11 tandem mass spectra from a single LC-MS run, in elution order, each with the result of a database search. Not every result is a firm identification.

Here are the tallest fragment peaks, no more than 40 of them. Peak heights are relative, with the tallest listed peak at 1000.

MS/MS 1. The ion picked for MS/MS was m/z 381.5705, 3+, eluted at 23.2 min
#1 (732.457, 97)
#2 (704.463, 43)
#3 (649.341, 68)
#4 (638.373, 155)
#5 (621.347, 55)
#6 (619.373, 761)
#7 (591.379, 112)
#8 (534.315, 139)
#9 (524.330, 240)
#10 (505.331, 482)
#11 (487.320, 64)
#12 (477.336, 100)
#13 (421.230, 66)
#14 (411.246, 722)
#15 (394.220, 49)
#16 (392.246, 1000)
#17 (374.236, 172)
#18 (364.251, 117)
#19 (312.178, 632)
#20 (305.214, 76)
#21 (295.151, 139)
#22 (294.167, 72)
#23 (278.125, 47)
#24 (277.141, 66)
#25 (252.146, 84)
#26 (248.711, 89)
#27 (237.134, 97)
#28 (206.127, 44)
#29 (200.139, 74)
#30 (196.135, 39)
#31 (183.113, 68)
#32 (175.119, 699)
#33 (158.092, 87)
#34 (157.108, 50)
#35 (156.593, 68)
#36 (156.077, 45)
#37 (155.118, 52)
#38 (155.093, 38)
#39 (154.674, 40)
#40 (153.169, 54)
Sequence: (tmtpro)-SLNIVHR (prob. 99%)
Explained intensity: 84%; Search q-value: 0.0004; Precursor neutral mass: 1141.690 Da
Labelled peaks: {"156.593": "y_2++", "157.108": "y_1-H2O", "158.092": "y_1-NH3", "175.119": "y_1", "206.127": "y_3++", "237.134": "int. VH", "294.167": "y_2-H2O", "295.151": "y_2-NH3", "305.214": "tag ion", "312.178": "y_2", "364.251": "a_1", "392.246": "b_1", "394.220": "y_3-NH3", "411.246": "y_3", "477.336": "a_2", "487.320": "b_2-H2O", "505.331": "b_2", "524.330": "y_4", "591.379": "a_3", "619.373": "b_3", "621.347": "y_5-NH3", "638.373": "y_5", "704.463": "a_4", "732.457": "b_4"}

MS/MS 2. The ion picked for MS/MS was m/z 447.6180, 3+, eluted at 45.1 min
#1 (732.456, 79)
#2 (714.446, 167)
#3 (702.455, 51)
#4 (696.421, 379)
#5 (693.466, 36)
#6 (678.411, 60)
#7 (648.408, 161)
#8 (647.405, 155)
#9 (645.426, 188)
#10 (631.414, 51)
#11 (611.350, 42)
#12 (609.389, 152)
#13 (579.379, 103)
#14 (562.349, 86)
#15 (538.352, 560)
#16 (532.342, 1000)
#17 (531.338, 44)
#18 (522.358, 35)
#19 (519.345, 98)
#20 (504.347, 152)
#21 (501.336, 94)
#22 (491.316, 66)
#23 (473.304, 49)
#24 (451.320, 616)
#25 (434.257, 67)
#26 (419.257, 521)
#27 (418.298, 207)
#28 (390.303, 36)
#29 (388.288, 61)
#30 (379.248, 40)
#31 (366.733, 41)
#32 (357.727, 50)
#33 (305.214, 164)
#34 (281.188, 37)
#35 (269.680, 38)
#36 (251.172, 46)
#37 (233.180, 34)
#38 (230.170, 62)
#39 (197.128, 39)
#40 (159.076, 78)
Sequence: (tmtpro)-NLLSASK(tmtpro) (prob. 99%)
Explained intensity: 70%; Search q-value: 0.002; Precursor neutral mass: 1339.832 Da
Labelled peaks: {"159.076": "int. SA", "269.680": "y_2++", "305.214": "tag ion", "419.257": "b_1", "451.320": "y_1", "504.347": "a_2", "532.342": "b_2", "538.352": "y_2", "609.389": "y_3", "645.426": "b_3", "678.411": "y_4-H2O", "696.421": "y_4", "714.446": "b_4-H2O", "732.456": "b_4"}

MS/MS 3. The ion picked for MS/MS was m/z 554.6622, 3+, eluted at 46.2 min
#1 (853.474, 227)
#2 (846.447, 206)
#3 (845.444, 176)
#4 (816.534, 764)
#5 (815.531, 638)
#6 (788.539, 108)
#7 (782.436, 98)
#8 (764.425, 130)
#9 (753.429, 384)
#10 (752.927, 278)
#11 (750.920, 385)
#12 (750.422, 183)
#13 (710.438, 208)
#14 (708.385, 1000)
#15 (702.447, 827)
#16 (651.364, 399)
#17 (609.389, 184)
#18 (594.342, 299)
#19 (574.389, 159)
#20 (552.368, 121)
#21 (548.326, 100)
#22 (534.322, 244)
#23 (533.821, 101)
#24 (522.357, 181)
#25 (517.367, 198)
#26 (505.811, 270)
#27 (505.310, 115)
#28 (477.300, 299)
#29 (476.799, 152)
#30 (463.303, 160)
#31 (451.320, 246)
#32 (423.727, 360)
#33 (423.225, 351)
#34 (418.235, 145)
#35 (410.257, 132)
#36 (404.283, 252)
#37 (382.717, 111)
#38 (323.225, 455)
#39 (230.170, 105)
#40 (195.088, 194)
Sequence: (tmtpro)-ATFGTAVTSAK(tmtpro) (prob. 90%)
Explained intensity: 14%; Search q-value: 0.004; Protein match: Serine hydrolase BPHL (Bphl, Q8R164); Precursor neutral mass: 1660.965 Da
Labelled peaks: {"451.320": "y_1", "477.300": "b_2", "522.357": "y_2", "609.389": "y_3", "710.438": "y_4", "764.425": "b_5-H2O", "782.436": "b_5", "853.474": "b_6"}

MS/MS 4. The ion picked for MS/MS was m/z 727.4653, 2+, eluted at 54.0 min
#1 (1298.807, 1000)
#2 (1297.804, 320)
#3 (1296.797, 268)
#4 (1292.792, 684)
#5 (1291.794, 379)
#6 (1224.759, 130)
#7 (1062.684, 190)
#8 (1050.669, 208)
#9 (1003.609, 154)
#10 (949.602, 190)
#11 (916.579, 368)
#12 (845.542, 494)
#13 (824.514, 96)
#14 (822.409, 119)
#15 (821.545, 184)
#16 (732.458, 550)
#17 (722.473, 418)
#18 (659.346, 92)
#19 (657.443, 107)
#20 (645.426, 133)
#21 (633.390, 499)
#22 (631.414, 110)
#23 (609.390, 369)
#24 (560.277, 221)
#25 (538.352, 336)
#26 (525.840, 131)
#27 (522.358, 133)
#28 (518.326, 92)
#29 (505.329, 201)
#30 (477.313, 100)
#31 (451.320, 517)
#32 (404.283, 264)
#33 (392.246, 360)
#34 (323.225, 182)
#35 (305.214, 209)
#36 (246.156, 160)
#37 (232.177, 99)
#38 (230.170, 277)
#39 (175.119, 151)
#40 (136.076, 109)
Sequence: (tmtpro)-SIQVLASK(tmtpro) (prob. 99%)
Explained intensity: 48%; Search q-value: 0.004; Protein match: Ribosome-binding protein 1 (Rrbp1, Q99PL5); Precursor neutral mass: 1452.916 Da
Labelled peaks: {"305.214": "tag ion", "392.246": "b_1", "451.320": "y_1", "505.329": "b_2", "538.352": "y_2", "609.390": "y_3", "633.390": "b_3", "722.473": "y_4", "732.458": "b_4", "821.545": "y_5", "845.542": "b_5", "916.579": "b_6", "949.602": "y_6", "1003.609": "b_7", "1062.684": "y_7"}

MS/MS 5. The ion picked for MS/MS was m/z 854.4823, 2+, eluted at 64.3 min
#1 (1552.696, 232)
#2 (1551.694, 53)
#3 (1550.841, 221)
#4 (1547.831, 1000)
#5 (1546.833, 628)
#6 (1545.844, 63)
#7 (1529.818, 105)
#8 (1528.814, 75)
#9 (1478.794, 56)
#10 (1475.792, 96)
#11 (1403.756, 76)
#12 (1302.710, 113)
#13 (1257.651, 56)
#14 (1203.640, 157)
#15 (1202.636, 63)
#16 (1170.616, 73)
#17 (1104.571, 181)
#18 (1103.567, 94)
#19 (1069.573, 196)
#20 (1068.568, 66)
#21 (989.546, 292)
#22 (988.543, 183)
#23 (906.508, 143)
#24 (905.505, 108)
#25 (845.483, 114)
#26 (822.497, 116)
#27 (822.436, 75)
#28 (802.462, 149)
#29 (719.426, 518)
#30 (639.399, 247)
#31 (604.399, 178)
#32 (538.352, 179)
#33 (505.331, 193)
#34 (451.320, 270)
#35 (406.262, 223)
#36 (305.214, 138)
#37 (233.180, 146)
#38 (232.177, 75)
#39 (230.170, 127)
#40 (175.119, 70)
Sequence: (tmtpro)-TVVDWYTSK(tmtpro) at M+1 (prob. 99%)
Explained intensity: 50%; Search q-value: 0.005; Protein match: Sacsin (Sacs, Q9JLC8); Precursor neutral mass: 1706.950 Da (M+1 peak)
Labelled peaks: {"305.214": "tag ion", "406.262": "b_1", "451.320": "y_1", "505.331": "b_2", "538.352": "y_2", "604.399": "b_3", "639.399": "y_3", "719.426": "b_4", "802.462": "y_4", "905.505": "b_5", "906.508": "b_5 iso1", "988.543": "y_5", "989.546": "y_5 iso1", "1068.568": "b_6", "1069.573": "b_6 iso1", "1103.567": "y_6", "1104.571": "y_6 iso1", "1202.636": "y_7", "1203.640": "y_7 iso1"}

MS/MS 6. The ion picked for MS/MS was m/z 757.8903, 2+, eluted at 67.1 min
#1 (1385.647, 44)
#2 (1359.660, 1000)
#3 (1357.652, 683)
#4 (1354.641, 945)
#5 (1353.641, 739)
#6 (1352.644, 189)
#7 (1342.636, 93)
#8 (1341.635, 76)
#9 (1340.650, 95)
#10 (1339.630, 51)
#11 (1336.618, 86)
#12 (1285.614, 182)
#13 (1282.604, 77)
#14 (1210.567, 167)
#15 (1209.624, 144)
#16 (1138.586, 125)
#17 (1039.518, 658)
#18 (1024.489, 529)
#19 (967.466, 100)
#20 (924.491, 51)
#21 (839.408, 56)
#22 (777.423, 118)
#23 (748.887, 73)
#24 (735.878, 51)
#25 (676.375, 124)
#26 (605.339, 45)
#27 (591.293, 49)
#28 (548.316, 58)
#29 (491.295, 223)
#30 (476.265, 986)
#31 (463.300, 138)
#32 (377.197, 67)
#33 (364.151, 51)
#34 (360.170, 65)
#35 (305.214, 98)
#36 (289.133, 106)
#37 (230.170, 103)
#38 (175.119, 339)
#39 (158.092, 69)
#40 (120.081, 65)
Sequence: (tmtpro)-WGGATFDVAMR (prob. 99%)
Explained intensity: 49%; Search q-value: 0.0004; Precursor neutral mass: 1513.766 Da
Labelled peaks: {"120.081": "imm F", "158.092": "y_1-NH3", "175.119": "y_1", "289.133": "y_2-NH3", "305.214": "tag ion", "360.170": "y_3-NH3", "364.151": "int. TFD", "377.197": "y_3", "463.300": "a_1", "476.265": "y_4", "491.295": "b_1", "548.316": "b_2", "591.293": "y_5", "605.339": "b_3", "676.375": "b_4", "748.887": "precursor-H2O++", "777.423": "b_5", "839.408": "y_7", "924.491": "b_6", "967.466": "y_9", "1024.489": "y_10", "1039.518": "b_7", "1138.586": "b_8", "1209.624": "b_9"}

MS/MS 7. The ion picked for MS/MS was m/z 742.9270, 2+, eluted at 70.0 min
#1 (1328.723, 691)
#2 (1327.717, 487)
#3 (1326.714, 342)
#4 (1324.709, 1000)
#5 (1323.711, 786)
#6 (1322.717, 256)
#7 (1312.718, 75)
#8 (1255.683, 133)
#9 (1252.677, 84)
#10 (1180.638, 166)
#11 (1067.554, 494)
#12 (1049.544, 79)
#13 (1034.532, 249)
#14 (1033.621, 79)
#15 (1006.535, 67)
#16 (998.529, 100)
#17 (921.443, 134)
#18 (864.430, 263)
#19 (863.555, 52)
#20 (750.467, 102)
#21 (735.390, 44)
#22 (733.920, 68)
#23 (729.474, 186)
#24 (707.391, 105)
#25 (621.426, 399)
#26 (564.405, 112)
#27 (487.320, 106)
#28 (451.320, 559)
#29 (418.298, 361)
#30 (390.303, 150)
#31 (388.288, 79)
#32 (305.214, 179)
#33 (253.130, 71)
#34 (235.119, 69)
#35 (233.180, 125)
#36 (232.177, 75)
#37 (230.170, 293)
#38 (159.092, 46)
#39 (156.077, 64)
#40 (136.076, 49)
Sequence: (tmtpro)-IHQT(ph)GLK(tmtpro) (prob. 65%); else (tmtpro)-EDVSEGLK(tmtpro) (prob. 10%)
Different peptides fit this precursor.
Precursor neutral mass: 1483.839 Da
Labelled peaks (best match): {"305.214": "tag ion", "390.303": "a_1", "418.298": "b_1", "451.320": "y_1", "564.405": "y_2", "621.426": "y_3", "733.920": "precursor-H2O++", "864.430": "b_4", "921.443": "b_5", "1006.535": "a_6", "1034.532": "b_6", "1049.544": "y_6-H2O", "1067.554": "y_6"}

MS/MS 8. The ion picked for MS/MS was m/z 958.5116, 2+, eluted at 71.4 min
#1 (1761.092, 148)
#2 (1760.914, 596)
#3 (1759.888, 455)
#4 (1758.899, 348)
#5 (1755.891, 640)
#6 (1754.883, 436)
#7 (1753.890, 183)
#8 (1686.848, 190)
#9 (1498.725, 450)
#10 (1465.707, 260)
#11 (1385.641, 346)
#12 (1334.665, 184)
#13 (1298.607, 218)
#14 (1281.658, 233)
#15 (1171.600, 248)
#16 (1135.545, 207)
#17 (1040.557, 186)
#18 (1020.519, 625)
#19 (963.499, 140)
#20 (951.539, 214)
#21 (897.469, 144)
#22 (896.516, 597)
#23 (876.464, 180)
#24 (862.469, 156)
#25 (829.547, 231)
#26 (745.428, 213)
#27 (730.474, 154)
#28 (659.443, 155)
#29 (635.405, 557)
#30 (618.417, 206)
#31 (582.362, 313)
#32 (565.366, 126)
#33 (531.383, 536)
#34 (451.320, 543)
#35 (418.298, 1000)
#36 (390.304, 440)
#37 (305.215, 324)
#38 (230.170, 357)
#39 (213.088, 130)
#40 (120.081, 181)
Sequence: (tmtpro)-ILSYDGSMYMK(tmtpro) (prob. 99%)
Explained intensity: 52%; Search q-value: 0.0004; Precursor neutral mass: 1915.009 Da
Labelled peaks: {"305.215": "tag ion", "390.304": "a_1", "418.298": "b_1", "451.320": "y_1", "531.383": "b_2", "582.362": "y_2", "618.417": "b_3", "745.428": "y_3", "876.464": "y_4", "963.499": "y_5", "1020.519": "y_6", "1040.557": "b_7", "1135.545": "y_7", "1171.600": "b_8", "1298.607": "y_8", "1334.665": "b_9", "1385.641": "y_9", "1465.707": "b_10", "1498.725": "y_10"}

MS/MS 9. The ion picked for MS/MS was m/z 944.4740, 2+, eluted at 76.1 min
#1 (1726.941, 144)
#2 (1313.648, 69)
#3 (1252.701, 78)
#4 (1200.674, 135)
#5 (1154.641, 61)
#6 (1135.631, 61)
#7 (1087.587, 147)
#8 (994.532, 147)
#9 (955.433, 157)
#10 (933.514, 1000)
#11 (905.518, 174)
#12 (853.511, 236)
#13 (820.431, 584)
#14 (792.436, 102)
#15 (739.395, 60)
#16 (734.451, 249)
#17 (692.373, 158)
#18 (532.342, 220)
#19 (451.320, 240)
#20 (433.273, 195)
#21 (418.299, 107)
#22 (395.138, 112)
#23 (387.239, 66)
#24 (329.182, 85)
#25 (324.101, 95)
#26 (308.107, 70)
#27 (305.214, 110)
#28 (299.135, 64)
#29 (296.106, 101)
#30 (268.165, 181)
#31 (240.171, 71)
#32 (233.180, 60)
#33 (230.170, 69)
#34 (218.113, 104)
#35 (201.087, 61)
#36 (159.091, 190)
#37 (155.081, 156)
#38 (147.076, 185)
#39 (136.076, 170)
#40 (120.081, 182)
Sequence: (tmtpro)-QVC(cam)QLPGLFC(cam)YAQ (prob. 99%)
Explained intensity: 68%; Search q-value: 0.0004; Protein match: Mitochondrial carrier homolog 2 (Mtch2, Q791V5); Precursor neutral mass: 1886.933 Da
Labelled peaks: {"120.081": "imm F", "136.076": "imm Y", "147.076": "y_1", "155.081": "int. PG", "201.087": "y_2-NH3", "218.113": "y_2", "268.165": "int. LPG", "296.106": "int. C(cam)Y-CO", "305.214": "tag ion", "308.107": "int. FC(cam)", "324.101": "int. C(cam)Y", "395.138": "int. C(cam)YA", "433.273": "b_1", "532.342": "b_2", "692.373": "b_3", "792.436": "a_4", "820.431": "b_4", "905.518": "a_5", "933.514": "b_5", "955.433": "y_8", "1087.587": "b_7", "1200.674": "b_8"}

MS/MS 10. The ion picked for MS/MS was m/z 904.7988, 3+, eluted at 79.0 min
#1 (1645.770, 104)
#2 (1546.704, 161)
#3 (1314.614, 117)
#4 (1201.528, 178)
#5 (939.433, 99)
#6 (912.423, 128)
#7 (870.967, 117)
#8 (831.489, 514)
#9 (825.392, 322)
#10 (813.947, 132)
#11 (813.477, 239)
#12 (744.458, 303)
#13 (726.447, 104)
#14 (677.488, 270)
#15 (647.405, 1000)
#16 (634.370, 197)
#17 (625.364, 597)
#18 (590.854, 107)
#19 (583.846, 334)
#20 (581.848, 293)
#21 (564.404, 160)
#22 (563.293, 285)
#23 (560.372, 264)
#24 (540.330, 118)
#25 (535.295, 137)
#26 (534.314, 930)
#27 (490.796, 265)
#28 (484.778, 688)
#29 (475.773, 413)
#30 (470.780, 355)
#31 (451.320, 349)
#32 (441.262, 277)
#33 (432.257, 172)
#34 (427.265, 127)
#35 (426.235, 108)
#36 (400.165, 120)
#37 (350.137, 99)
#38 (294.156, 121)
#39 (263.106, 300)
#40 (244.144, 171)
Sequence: (tmtpro)-AALPSHVVTMLDNFPTNLHPM(ox)S (prob. 85%)
Explained intensity: 20%; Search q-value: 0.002; Protein match: Citrate synthase, mitochondrial (Cs, Q9CZU6); Precursor neutral mass: 2711.375 Da
Labelled peaks: {"350.137": "y_3", "432.257": "b_6-H2O++", "441.262": "b_6++", "490.796": "b_7++", "540.330": "b_8++", "560.372": "b_3", "581.848": "b_9-H2O++", "590.854": "b_9++", "726.447": "b_5-H2O", "744.458": "b_5", "912.423": "y_8"}

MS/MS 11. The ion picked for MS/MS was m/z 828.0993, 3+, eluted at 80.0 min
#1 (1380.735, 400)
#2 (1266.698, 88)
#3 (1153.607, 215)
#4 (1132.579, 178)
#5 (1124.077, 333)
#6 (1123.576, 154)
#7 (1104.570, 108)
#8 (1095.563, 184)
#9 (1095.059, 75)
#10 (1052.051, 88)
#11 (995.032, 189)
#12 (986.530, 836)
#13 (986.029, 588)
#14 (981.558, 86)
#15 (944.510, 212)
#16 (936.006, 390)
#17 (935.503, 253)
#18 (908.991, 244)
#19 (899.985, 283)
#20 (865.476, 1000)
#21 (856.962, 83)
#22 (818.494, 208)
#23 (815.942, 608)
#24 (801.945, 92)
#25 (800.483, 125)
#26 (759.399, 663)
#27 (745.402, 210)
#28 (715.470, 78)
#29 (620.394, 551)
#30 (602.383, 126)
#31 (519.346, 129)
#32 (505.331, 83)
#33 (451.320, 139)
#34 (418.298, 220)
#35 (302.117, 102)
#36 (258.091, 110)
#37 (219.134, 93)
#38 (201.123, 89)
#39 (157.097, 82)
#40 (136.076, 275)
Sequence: (tmtpro)-LTTPTYGDLNHLVSATMSGVT (prob. 99%)
Explained intensity: 90%; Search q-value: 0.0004; Precursor neutral mass: 2481.276 Da
Labelled peaks: {"136.076": "imm Y", "157.097": "int. GV", "201.123": "y_2-H2O", "219.134": "y_2", "418.298": "b_1", "519.346": "b_2", "602.383": "b_3-H2O", "620.394": "b_3", "759.399": "b_11++", "800.483": "b_5-H2O", "815.942": "b_12++", "818.494": "b_5", "856.962": "b_13-NH3++", "865.476": "b_13++", "899.985": "b_14-H2O++", "908.991": "b_14++", "935.503": "b_15-H2O++", "936.006": "b_15-H2O++ iso1", "944.510": "b_15++", "981.558": "b_6", "986.029": "b_16-H2O++", "986.530": "b_16-NH3++", "995.032": "b_16++", "1095.059": "b_18-H2O++", "1095.563": "b_18-NH3++", "1123.576": "b_19-H2O++", "1124.077": "b_19-NH3++", "1132.579": "b_19++", "1153.607": "b_8", "1266.698": "b_9", "1380.735": "b_10"}

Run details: Derived from Mus musculus. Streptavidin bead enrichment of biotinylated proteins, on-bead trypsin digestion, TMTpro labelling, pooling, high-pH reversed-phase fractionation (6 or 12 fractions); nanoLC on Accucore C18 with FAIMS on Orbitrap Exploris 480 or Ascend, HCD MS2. Enzyme used for proteolysis: trypsin. Fragmented by HCD.